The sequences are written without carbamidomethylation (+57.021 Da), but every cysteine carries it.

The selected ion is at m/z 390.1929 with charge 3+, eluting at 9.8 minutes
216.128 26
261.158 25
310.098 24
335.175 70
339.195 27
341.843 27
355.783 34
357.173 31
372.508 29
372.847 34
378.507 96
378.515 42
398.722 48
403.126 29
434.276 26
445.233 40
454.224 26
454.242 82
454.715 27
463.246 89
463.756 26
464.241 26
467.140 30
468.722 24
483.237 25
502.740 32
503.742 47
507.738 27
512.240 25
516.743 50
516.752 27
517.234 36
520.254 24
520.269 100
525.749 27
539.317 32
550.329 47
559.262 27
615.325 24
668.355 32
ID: ENEELRHNK (95%)
Elemental formula: C47H77N17O18
Calculated monoisotopic mass: 1167.5632 Da
Cleavages seen: 4 of 8
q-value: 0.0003
Measured neutral mass: 1167.557 Da
Peak annotations: y2 261.158 | y6++ 398.722 | y7-H2O++ 454.242 | b7++ 454.715 | y7++ 463.246 | y8++ 520.269

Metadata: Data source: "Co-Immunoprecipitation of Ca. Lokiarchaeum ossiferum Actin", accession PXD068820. The sample was sourced from Candidatus Lokiarchaeum ossiferum. Proteolysis: trypsin. Measurements were performed with timsTOF HT as the instrument.